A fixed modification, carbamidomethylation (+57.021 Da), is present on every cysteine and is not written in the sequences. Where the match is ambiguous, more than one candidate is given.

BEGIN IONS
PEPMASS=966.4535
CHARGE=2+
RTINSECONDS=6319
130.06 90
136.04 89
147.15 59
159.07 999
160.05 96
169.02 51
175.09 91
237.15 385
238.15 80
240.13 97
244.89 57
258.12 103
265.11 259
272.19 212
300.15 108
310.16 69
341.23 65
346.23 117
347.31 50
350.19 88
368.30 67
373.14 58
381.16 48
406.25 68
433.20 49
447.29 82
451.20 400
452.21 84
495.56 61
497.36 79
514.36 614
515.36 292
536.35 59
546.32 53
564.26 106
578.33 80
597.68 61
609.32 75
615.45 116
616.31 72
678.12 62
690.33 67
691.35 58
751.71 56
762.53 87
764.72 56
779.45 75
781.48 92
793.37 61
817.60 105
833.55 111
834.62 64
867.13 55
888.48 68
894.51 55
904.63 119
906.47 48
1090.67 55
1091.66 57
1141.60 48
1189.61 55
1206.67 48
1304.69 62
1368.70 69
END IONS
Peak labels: 147.15 (y1 +K); 346.23 (y3 +AQ); 514.36 (y5 +PA); 615.45 (y6 +T); 762.53 (y7 +M[+15.9949]); 833.55 (y8 +A); 904.63 (y9 +A); 1090.67 (y10 +W); 1368.70 (y12 +YD); 265.11 (b2 +TY); 451.20 (b3 +W); 564.26 (b4 +I); 130.06 (y1-17); 258.12 (y2-17); 497.36 (y5-17); 433.20 (b3-18); 546.32 (b4-18); 237.15 (a2); 536.35 (a4); 136.04 (immonium Y); 159.07 (immonium W); 452.21 (b3+i)
ID: TYWIYDWAAM[+15.9949]TPAAQK (98%)
Modified residues: oxidation on M10 | Molecular formula: C91H126N20O25S | Precursor error: +0.0 ppm | Explained intensity: 56% | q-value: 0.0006 | Protein match: Uncharacterized protein (FOXG_17014, A0A0J9WBF3) | Location: 203-218

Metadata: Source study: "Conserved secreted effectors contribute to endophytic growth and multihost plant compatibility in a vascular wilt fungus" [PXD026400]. Source species: Fusarium oxysporum f. sp. lycopersici 4287. Conditions of this sample: strain: 4287; extract: secreted proteins, 3 kDa cutoff concentrate, in-gel trypsin digest. The sample was digested using trypsin. Mass spectrometer: LTQ Orbitrap Elite. Low-resolution MS/MS; allow 0.5 m/z on fragment masses.